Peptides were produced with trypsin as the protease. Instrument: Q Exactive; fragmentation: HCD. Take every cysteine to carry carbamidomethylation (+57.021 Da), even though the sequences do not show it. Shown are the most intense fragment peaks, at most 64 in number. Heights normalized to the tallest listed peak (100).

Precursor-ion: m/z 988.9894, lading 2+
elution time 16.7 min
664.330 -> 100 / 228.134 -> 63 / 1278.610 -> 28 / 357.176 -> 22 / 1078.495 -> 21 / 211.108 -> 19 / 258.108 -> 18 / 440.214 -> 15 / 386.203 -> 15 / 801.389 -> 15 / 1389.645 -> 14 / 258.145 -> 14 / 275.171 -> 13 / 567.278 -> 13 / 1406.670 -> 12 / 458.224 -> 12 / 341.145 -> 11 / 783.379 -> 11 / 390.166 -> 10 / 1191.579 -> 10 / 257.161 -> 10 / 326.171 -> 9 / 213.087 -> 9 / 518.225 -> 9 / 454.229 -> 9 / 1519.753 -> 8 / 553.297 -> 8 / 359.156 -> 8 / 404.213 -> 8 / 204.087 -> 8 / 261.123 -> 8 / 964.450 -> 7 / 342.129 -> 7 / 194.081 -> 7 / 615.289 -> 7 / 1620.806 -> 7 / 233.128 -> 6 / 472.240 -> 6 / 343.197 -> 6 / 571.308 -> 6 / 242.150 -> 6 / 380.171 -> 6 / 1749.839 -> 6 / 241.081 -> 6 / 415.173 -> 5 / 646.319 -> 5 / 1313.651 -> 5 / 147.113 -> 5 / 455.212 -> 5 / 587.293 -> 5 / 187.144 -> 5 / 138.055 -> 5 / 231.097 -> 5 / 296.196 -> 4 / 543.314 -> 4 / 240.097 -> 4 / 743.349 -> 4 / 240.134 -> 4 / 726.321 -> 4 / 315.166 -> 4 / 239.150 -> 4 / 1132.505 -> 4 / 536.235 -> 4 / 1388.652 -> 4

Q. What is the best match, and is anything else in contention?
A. VQETLQSINYHPYEQK
Probability: 99%

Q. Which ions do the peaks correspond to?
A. 147.113 is y1, 211.108 is b2-NH3, 213.087 is int. ET-H2O, 228.134 is b2, 231.097 is int. ET, 233.128 is int. PY-CO, 240.097 is int. QE-H2O, 242.150 is int. LQ, 257.161 is y2-H2O, 258.108 is int. QE, 258.145 is y2-NH3, 261.123 is int. PY, 275.171 is y2, 315.166 is int. SIN, 341.145 is int. QET-H2O, 343.197 is int. TLQ, 357.176 is b3, 359.156 is int. QET, 386.203 is y3-H2O, 390.166 is int. PYE, 404.213 is y3, 415.173 is int. NYH, 440.214 is b4-H2O, 458.224 is b4, 472.240 is int. QETL, 518.225 is int. PYEQ, 543.314 is a5, 553.297 is b5-H2O, 567.278 is y4, 571.308 is b5, 587.293 is y9-H2O++, 646.319 is y5-H2O, 664.330 is y5, 783.379 is y6-H2O, 801.389 is y6, 964.450 is y7, 1078.495 is y8, 1191.579 is y9, 1278.610 is y10, 1313.651 is b11, 1388.652 is y11-H2O, 1389.645 is y11-NH3, 1406.670 is y11, 1519.753 is y12, 1620.806 is y13, 1749.839 is y14

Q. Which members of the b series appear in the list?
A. b2, b3, b4, b5 and b11.

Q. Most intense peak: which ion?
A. Ion: y5. m/z: 664.330. Corresponds to the last 5 residues (PYEQK), charge 1+.